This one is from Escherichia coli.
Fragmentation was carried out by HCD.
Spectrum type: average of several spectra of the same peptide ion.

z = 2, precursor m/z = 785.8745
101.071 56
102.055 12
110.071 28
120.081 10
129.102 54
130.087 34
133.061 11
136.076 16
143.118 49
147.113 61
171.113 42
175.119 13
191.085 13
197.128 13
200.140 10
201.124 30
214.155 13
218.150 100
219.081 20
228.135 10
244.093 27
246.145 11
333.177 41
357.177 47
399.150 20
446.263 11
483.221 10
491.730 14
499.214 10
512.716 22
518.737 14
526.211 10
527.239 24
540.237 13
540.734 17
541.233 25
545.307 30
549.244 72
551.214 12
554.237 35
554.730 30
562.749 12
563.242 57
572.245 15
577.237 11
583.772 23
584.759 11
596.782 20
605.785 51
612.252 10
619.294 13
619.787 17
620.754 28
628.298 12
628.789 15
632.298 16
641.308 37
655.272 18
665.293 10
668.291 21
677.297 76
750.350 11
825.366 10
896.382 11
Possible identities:
  AVEALDHC(cm)VEEVAK: 0.90
Calculated monoisotopic mass: 1569.7345 Da
Matched intensity: 41%
Stretches of unproven order: E3-E10, E11-V12
Matched peaks:
y1	147.113
y2	218.150
y4	446.263
y13^2+	750.350
b2	171.113
b10^2+	563.242
b12^2+	677.297
y1-H2O	129.102
y1-NH3	130.087
y2-H2O	200.140
y2-NH3	201.124
b10-H2O^2+	554.237
b12-H2O^2+	668.291
a2	143.118
Imm-E	102.055
Imm-H	110.071
b10-H2O^2+ isotope	554.730